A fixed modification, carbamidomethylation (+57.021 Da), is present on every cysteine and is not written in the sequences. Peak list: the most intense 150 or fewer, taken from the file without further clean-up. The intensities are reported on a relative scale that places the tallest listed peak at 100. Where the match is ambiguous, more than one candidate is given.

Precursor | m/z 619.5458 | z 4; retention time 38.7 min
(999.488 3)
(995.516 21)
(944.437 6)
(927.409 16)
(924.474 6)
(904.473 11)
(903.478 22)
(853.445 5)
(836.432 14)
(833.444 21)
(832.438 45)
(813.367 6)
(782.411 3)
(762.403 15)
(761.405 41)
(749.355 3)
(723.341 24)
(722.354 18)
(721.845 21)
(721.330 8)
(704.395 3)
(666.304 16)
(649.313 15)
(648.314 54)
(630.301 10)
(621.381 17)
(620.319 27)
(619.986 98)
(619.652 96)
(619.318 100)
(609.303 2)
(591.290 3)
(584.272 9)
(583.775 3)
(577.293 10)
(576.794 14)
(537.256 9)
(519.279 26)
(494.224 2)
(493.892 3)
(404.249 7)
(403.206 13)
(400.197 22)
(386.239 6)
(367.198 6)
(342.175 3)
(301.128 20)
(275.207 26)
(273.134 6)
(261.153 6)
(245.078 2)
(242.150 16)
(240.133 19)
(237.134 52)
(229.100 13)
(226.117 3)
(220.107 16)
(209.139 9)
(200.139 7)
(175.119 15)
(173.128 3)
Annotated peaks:
275.207  y2
404.249  y3
519.279  y4
648.314  y5
761.405  y6
832.438  y7
903.478  y8
237.134  b2
400.197  b3
537.256  b4
666.304  b5
813.367  b6
927.409  b7
721.330  b11 2+
386.239  y3-H2O
630.301  y5-H2O
583.775  b9-H2O 2+
209.139  a2
245.078  ED internal
273.134  HY-CO internal
301.128  HY internal
649.313  y5 iso1
762.403  y6 iso1
833.444  y7 iso1
904.473  y8 iso1
Peptide: VHYHEFNKEEQMAALEDEKK (0.99)
Molecular formula: C108H163N29O36S
Monoisotopic mass: 2474.1536 Da
Mass error: +0.2 ppm
Matched intensity: 43%
Bond coverage: 14 of 19
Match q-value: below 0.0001
Residues the ladder does not order: V1-H2, K8-Q11

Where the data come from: Organism of origin: Arabidopsis thaliana. Sample details: strain: Col-0; material: roots; treatment: naphthyl acetic acid; dose: 5 µM; time: 3 days after treatment (17 days growth); medium: 0.3x Murashige and Skoog, 1% sucrose, liquid; extract: anti-GFP co-immunoprecipitation of crosslinked microsomes. The proteins had been digested by trypsin. MS/MS acquired on Q Exactive.